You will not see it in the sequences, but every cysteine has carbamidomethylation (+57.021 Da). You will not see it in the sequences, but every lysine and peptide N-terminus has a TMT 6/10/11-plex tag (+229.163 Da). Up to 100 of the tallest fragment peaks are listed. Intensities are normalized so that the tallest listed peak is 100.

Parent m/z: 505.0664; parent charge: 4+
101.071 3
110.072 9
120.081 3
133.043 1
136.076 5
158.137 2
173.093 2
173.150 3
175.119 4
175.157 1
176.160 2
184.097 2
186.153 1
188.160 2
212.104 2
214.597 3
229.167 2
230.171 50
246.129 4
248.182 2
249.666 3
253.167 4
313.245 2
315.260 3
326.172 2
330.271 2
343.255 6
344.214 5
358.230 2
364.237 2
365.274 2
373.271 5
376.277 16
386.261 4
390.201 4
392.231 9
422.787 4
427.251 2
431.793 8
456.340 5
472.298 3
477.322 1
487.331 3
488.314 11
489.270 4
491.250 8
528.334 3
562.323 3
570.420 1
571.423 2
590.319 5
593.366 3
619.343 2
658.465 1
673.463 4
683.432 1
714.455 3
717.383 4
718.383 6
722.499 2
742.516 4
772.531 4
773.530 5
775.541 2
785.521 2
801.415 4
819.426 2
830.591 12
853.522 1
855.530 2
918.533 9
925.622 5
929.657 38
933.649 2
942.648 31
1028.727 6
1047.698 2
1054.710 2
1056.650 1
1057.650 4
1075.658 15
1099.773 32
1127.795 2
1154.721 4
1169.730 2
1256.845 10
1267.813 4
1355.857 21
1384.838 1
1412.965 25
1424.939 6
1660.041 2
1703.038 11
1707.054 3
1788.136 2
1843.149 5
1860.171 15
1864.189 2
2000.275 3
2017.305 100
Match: NM(+15.99)VQTAVVPVKK [highly likely, 90%]
Matched intensity: 23%
Bonds covered: 9 of 11
From protein: Nuclear inhibitor of protein phosphatase 1 (PPP1R8, Q12972)
Organism: Homo sapiens
Order not fixed by the main ion series: P9-K11
Annotated peaks: immonium Q 101.071 | cleaved tag 230.171 | b(1) 344.214 | y(1) 376.277 | b(2)-CH4SO 427.251 | b(2) 491.250 | a(3) 562.323 | b(3) 590.319 | b(4) 718.383 | b(5)-H2O 801.415 | b(5) 819.426 | y(4) 929.657 | y(5) 1028.727 | y(6) 1127.795

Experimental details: Sample origin: Homo sapiens. Conditions of this sample: strain: iPSC line with NKX2-1 GFP and SFTPC tdTomato reporters; material: iPSC-derived alveolar epithelial type 2 cells; genotype: doxycycline-inducible KRAS G12D in AAVS1; extract: whole proteome; tmt mix: doxycycline vs vehicle. The protein sample was treated with trypsin for digestion. Data were collected on Q Exactive HF-X. Fragment m/z values are singly charged equivalents where a charge could be assigned, and as recorded otherwise.